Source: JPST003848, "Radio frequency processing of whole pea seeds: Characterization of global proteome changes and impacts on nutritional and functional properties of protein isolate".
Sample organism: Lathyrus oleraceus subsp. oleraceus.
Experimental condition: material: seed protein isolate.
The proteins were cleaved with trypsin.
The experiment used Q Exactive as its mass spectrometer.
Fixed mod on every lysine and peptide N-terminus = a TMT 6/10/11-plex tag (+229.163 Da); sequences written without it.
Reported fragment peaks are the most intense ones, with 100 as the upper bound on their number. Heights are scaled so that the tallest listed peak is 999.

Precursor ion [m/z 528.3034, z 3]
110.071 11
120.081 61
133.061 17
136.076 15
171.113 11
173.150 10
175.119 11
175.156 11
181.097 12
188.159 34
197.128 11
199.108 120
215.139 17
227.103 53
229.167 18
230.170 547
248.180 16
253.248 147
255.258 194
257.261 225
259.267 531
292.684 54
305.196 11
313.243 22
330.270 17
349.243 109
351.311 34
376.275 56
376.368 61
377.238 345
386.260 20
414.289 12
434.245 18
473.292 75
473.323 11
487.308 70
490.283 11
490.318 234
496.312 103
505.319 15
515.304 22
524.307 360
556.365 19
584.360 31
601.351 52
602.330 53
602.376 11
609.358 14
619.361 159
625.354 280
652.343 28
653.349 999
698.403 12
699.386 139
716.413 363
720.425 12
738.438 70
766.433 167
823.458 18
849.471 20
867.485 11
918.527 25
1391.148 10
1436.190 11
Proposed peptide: FFEITPEKN [50%] or FFELTPEKN [50%]
Precursor neutral mass: 1581.888 Da
Interpreted peaks, assuming the first: 120.08 = immonium F, 133.06 = y1, 171.11 = internal TP-CO, 181.10 = internal TP-H2O, 197.13 = internal IT-H2O, 199.11 = internal TP, 215.14 = internal IT, 227.10 = internal PE, 230.17 = tag ion, 349.24 = a1, 377.24 = b1, 473.29 = y2-NH3, 487.31 = internal EK, 490.32 = y2, 496.31 = a2, 524.31 = b2, 584.36 = internal PEK, 601.35 = y3-H2O, 602.33 = y3-NH3, 619.36 = y3, 625.35 = a3, 653.35 = b3, 698.40 = y4-H2O, 699.39 = y4-NH3, 716.41 = y4, 738.44 = a4, 766.43 = b4, 849.47 = b5-H2O, 867.49 = b5